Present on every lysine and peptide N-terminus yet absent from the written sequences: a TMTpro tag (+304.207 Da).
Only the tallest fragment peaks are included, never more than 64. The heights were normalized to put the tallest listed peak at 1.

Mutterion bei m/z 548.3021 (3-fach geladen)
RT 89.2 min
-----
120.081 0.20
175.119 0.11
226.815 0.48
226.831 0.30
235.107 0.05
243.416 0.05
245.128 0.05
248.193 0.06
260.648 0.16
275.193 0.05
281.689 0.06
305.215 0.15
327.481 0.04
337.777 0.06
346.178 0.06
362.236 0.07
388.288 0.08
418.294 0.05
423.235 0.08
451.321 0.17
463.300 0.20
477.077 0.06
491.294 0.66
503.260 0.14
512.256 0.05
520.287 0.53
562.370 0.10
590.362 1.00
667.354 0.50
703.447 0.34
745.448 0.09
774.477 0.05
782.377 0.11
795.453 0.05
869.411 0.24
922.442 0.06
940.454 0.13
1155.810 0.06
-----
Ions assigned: 175.12 -> y1, 423.24 -> y3, 520.29 -> y4, 260.65 -> y4++, 667.35 -> y5, 782.38 -> y6, 869.41 -> y7, 940.45 -> y8, 491.29 -> b1, 590.36 -> b2, 703.45 -> b3, 774.48 -> b4, 503.26 -> y4-NH3, 922.44 -> y8-H2O, 463.30 -> a1, 562.37 -> a2, 245.13 -> internal-FP, 346.18 -> internal-PFT, 120.08 -> immonium F, 305.22 -> whole tag
Leading candidate: WVLASDFPFTR (confident)
Modified residues: only the fixed ones | Calculated mass: 1641.8840 Da | Matched intensity: 73% | Neutral mass: 1641.884 Da | Order not fixed by the main ion series: F9-T10

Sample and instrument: Digest: trypsin. Recorded on Orbitrap Fusion Lumos.